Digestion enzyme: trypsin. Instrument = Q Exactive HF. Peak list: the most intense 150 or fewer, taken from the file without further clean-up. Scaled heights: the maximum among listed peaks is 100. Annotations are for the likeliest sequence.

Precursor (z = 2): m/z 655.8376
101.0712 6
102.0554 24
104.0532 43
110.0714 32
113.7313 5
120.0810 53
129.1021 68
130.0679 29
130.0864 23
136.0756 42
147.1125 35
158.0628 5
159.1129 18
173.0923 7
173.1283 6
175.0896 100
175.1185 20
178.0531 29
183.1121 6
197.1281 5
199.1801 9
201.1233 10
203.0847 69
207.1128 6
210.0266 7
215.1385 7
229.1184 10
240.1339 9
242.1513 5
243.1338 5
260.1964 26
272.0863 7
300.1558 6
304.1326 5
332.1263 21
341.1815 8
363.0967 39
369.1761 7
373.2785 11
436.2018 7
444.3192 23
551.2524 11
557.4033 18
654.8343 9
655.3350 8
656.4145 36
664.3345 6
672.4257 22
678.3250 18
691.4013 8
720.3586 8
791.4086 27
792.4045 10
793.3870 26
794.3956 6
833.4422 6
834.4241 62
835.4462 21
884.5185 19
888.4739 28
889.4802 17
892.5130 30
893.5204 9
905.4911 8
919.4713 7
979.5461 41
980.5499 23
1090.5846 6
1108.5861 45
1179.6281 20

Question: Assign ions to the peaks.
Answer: 147.1125 is y(1) +K, 260.1964 is y(2) +L, 373.2785 is y(3) +L, 444.3192 is y(4) +A, 557.4033 is y(5) +I, 672.4257 is y(6) +D, 892.5130 is y(8) +GY, 979.5461 is y(9) +S, 1108.5861 is y(10) +E, 1179.6281 is y(11) +A, 203.0847 is b(2) +MA, 332.1263 is b(3) +E, 129.1021 is y(1)-H2O, 130.0864 is y(1)-NH3, 1090.5846 is y(10)-H2O, 175.0896 is a(2), 304.1326 is a(3), 201.1233 is int. DI-CO, 229.1184 is int. DI, 300.1558 is int. DIA, 102.0554 is E immonium, 104.0532 is M immonium, 136.0756 is Y immonium, 893.5204 is y(8) isotope, 980.5499 is y(9) isotope

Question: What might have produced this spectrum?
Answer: MAESGYDIALLK
Confidence: 0.99

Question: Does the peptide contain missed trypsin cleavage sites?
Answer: No site was missed.

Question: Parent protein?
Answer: Coagulation factor XI (F11, P03951), residues 474 to 485.